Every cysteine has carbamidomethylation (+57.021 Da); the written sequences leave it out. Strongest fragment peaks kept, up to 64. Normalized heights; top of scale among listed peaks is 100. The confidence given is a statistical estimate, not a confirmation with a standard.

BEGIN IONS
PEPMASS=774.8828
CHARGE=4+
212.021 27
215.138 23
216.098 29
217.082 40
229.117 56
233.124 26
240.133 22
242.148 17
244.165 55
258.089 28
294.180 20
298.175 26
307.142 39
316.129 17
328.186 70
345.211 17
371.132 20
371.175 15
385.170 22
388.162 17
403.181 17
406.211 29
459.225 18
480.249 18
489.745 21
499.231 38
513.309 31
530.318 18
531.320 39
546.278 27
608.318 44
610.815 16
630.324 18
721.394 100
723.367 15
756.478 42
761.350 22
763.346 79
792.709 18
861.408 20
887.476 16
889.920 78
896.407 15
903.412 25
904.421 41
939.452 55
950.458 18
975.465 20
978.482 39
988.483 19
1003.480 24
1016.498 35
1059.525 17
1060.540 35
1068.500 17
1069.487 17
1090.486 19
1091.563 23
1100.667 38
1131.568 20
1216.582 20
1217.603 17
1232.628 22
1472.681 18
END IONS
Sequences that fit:
#1 IQHTQLPCLQVGNSNRPNYLPMEVCK, highly likely
Mods: only the fixed ones
Calculated monoisotopic mass: 3095.5103 Da
Error: -2.7 ppm
Intensity explained: 37%
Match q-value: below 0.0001
Peak identities: 242.148 = b2 | 307.142 = y2 | 371.175 = LPC internal | 406.211 = y3 | 480.249 = b4 | 489.745 = b8^2 | 499.231 = QLPC internal | 546.278 = b9^2 | 608.318 = b5 | 721.394 = b6 | 763.346 = y6 | 792.709 = y20^3 | 861.408 = y14^2 | 889.920 = y15^2 | 939.452 = y16^2 | 978.482 = b8 | 1003.480 = y17^2 | 1091.563 = b9

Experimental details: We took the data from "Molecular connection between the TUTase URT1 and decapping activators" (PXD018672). Sample organism: Arabidopsis thaliana. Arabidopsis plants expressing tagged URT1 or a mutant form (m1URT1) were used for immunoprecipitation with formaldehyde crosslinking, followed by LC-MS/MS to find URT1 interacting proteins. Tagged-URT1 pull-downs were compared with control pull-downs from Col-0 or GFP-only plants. The peptides result from digestion with trypsin.